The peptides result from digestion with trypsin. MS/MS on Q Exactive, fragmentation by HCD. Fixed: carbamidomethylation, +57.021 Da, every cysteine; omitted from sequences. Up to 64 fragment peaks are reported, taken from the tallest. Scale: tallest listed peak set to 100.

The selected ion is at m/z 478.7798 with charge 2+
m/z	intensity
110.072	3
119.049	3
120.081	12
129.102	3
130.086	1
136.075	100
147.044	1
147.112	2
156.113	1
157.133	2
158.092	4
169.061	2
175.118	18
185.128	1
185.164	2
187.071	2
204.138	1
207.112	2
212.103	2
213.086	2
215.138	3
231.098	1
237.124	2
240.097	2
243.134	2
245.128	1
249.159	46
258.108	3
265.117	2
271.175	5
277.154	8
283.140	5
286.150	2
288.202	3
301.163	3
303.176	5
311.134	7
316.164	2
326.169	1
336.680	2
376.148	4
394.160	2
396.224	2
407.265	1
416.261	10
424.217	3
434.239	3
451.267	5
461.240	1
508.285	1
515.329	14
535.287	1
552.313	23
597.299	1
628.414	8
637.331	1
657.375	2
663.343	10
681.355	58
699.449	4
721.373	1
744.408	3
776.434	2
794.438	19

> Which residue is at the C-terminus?
R, that is, arginine.

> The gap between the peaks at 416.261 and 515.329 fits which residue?
Measured gap 99.068 versus residue mass 99.068: a match to valine (V).

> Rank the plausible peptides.
Q[+0.9840]GAALVLGAR
Est. probability: 0.98
Alternative assignments: none

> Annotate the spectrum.
175.12: y1; 303.18: y3; 416.26: y4; 515.33: y5; 628.41: y6; 699.45: y7; 187.07: b2; 258.11: b3; 158.09: y1-17; 286.15: y3-17; 169.06: b2-18; 240.10: b3-18; 311.13: b4-18; 424.22: b5-18

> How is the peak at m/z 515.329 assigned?
m/z 515.329 corresponds to y5, i.e. the last 5 residues (VLGAR), charge 1+.

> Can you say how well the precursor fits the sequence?
The error is 0.0 ppm, given a calculated m/z of 478.7798.